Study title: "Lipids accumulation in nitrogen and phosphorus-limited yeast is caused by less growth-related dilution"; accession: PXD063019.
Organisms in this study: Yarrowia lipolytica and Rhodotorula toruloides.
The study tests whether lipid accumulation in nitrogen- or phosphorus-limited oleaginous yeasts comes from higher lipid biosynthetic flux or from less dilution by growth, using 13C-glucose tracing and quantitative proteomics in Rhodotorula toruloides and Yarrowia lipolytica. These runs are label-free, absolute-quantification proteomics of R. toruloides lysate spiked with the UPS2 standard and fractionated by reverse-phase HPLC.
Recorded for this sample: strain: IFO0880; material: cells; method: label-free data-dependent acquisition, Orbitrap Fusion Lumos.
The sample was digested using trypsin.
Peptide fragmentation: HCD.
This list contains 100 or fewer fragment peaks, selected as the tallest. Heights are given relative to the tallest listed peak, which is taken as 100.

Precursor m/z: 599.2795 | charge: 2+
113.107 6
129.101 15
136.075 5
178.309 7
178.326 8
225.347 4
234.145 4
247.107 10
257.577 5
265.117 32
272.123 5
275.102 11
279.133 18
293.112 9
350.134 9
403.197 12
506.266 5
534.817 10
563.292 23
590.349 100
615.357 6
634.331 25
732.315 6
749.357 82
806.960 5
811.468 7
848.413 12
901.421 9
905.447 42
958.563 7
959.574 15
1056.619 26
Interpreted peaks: 279.13 = y2, 506.27 = y4, 563.29 = y5, 634.33 = y6, 749.36 = y7, 905.45 = y9, 293.11 = b2, 350.13 = b3, 275.10 = b2-H2O, 901.42 = b9-H2O, 265.12 = a2, 272.12 = internal GVD, 136.08 = imm(Y)
Assignment: EYGVDAGRAPY, probability 99%
Modified residues: none
Theoretical neutral mass: 1196.5462 Da
Explained intensity: 51%
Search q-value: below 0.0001
Cleavage: one end was not made by the enzyme
Order not shown by the fragments: E1-Y2, R8-A9, P10-Y11